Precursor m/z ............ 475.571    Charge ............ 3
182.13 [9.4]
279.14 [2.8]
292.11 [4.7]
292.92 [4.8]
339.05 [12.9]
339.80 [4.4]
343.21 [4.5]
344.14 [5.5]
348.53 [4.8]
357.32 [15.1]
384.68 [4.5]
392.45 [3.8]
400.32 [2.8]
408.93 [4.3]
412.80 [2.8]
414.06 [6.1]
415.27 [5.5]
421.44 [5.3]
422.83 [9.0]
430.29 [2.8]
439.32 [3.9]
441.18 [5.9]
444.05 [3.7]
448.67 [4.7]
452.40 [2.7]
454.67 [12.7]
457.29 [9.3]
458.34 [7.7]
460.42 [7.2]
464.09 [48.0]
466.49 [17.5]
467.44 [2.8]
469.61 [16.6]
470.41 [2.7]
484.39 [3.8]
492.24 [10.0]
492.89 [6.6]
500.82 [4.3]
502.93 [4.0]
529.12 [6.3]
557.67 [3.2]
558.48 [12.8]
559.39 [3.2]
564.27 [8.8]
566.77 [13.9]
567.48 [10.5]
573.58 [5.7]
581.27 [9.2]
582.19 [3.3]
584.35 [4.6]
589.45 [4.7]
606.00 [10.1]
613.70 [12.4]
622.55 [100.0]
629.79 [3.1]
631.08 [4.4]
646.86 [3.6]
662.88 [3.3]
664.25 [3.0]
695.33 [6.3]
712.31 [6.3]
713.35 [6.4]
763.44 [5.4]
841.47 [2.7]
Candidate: SRILNEMRDQY [99%]
Intensity explained: 38%; Cleavages seen: 6 of 10; Order not fixed by the main ion series: S1-N5
Fragment ions:
182.13 [9.4] <y1>
279.14 [2.8] <none>
292.11 [4.7] <y2-H2O>
292.92 [4.8] <none>
339.05 [12.9] <none>
339.80 [4.4] <none>
343.21 [4.5] <none>
344.14 [5.5] <none>
348.53 [4.8] <none>
357.32 [15.1] <b3 or b6^2>
384.68 [4.5] <none>
392.45 [3.8] <none>
400.32 [2.8] <none>
408.93 [4.3] <none>
412.80 [2.8] <none>
414.06 [6.1] <none>
415.27 [5.5] <none>
421.44 [5.3] <none>
422.83 [9.0] <b7^2>
430.29 [2.8] <none>
439.32 [3.9] <none>
441.18 [5.9] <none>
444.05 [3.7] <none>
448.67 [4.7] <none>
452.40 [2.7] <none>
454.67 [12.7] <none>
457.29 [9.3] <none>
458.34 [7.7] <none>
460.42 [7.2] <none>
464.09 [48.0] <none>
466.49 [17.5] <none>
467.44 [2.8] <none>
469.61 [16.6] <none>
470.41 [2.7] <none>
484.39 [3.8] <none>
492.24 [10.0] <b8-NH3^2 or b8-H2O^2>
492.89 [6.6] <none>
500.82 [4.3] <b8^2>
502.93 [4.0] <none>
529.12 [6.3] <none>
557.67 [3.2] <none>
558.48 [12.8] <b9^2>
559.39 [3.2] <none>
564.27 [8.8] <y4-NH3>
566.77 [13.9] <none>
567.48 [10.5] <none>
573.58 [5.7] <none>
581.27 [9.2] <y4>
582.19 [3.3] <y4 M+1>
584.35 [4.6] <b5>
589.45 [4.7] <none>
606.00 [10.1] <none>
613.70 [12.4] <none>
622.55 [100.0] <b10^2>
629.79 [3.1] <none>
631.08 [4.4] <none>
646.86 [3.6] <none>
662.88 [3.3] <none>
664.25 [3.0] <none>
695.33 [6.3] <none>
712.31 [6.3] <y5>
713.35 [6.4] <b6>
763.44 [5.4] <none>
841.47 [2.7] <none>

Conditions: Derived from Homo sapiens. The proteins underwent chymotrypsin digestion. Note that fragmentation was by CID. Expect fragment mass errors of up to 0.5 m/z.